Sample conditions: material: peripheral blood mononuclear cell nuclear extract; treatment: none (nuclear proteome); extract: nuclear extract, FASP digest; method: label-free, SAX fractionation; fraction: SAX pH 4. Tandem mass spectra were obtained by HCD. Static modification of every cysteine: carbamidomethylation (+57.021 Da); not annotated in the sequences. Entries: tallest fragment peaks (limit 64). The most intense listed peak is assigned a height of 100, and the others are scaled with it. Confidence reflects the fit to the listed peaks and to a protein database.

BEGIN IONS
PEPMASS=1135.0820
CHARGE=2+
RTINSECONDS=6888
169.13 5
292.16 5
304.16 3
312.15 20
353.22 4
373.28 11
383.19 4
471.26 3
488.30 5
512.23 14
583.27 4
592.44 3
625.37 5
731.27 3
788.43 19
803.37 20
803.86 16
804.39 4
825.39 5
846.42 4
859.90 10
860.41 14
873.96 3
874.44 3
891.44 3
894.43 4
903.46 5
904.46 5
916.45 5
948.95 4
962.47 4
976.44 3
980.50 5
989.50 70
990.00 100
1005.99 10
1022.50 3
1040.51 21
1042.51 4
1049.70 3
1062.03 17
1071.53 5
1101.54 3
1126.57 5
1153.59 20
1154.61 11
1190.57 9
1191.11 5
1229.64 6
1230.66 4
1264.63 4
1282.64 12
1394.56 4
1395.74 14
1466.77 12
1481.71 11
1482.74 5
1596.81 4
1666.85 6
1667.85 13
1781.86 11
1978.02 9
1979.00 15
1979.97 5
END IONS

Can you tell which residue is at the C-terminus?
Lysine, i.e. K.

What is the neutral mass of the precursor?
Result 2268.149 Da; calc: (m/z − 1.00728) × 2.

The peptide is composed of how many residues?
Its length is 19 residues.

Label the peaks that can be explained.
{"y(3)": 373.28, "y(4)": 488.30, "y(5)": 625.37, "y(6)": 788.43, "y(7)": 903.46, "y(8)": 1040.51, "y(9)": 1153.59, "y(10)": 1282.64, "y(11)": 1395.74, "y(12)": 1466.77, "y(14)": 1666.85, "y(17)": 1978.02, "y(17)++": 989.50, "b(2)": 292.16, "b(8)": 874.44, "b(11)": 1229.64, "b(13)": 1481.71, "b(15)": 1781.86, "b(15)++": 891.44, "b(16)++": 948.95, "b(18)++": 1062.03, "y(8)-H2O": 1022.50, "y(10)-H2O": 1264.63, "y(17)-H2O++": 980.50, "b(4)-NH3": 471.26, "parent-NH3++": 1126.57, "PVD internal": 312.15, "PVDA internal": 383.19, "PVDAE internal": 512.23, "PVDAEA internal": 583.27, "y(7) M+1": 904.46, "y(17)++ M+1": 990.00}

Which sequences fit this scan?
YKPVDAEALELHDYHDIIK (confident)

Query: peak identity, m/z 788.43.
The peak at m/z 788.43 is the ion y(6), which here means the last 6 residues (YHDIIK), charge 1+.